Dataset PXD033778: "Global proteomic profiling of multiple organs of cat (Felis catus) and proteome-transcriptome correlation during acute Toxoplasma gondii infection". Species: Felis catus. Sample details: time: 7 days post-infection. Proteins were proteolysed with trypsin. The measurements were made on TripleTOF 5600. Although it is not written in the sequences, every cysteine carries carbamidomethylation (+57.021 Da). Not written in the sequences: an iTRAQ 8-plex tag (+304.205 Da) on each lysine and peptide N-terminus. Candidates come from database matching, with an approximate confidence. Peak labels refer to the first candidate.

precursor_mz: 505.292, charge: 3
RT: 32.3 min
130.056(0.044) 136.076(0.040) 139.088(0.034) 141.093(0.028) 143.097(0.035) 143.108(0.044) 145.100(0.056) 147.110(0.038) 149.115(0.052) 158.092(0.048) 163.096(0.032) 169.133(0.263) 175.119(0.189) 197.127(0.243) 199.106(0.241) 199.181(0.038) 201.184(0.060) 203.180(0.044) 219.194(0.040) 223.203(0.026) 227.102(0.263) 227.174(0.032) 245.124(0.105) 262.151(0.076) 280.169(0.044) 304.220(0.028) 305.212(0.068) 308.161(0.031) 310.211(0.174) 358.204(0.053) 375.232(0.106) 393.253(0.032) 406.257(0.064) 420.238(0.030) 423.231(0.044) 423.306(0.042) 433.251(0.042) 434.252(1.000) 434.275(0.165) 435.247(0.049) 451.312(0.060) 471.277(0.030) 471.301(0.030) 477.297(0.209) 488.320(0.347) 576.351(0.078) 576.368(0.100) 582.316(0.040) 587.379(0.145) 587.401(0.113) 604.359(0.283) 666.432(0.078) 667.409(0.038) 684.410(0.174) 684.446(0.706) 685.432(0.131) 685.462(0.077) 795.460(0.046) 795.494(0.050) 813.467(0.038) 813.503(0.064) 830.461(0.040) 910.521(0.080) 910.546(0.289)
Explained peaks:
175.119,y1 +R
262.151,y2 +S
375.232,y3 +L
488.320,y4 +L
587.379,y5 +V
684.446,y6 +P
813.467,y7 +E
910.546,y8 +P
434.252,b1 +E
604.359,b3 +AV
830.461,b5 +PE
158.092,y1-17
245.124,y2-17
358.204,y3-17
471.301,y4-17
666.432,y6-18
667.409,y6-17
795.460,y7-18
406.257,a1
477.297,a2
576.368,a3
169.133,internal VP-28
197.127,internal VP
199.106,internal PE-28
199.181,internal LL-28
227.102,internal PE
227.174,internal LL
310.211,internal PVL
305.212,intact tag
Candidate: EAVPEPVLLSR - very high
PTMs: only the fixed ones
Molecular formula: C61[13C]7H116N17[15N]O20
Intensity explained: 73%
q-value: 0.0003
Measured neutral mass: 1512.854 Da
Residues whose order the peaks leave open: A2-V3